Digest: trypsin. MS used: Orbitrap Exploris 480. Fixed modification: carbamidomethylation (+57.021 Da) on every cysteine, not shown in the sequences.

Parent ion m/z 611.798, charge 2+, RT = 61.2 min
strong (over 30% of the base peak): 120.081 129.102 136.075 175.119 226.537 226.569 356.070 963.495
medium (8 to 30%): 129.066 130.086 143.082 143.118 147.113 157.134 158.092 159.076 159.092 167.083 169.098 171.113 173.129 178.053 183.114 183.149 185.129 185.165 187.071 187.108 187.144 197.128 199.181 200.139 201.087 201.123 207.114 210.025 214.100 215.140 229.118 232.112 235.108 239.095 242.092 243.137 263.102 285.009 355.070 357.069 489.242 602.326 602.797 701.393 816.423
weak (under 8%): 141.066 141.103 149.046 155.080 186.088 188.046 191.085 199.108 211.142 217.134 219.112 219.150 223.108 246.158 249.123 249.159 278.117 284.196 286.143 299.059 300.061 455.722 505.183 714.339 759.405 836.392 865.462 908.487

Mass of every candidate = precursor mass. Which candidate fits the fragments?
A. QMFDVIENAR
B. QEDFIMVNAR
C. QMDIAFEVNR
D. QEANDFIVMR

A: QMFDVIENAR.

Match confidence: confident, 99%
Interpreted peaks: 120.081 (imm F); 158.092 (y1-NH3); 175.119 (y1); 232.112 (a2); 242.092 (b2-H2O); 246.158 (y2); 489.242 (y4); 602.326 (y5); 602.797 (parent-H2O²⁺); 701.393 (y6); 816.423 (y7); 963.495 (y8)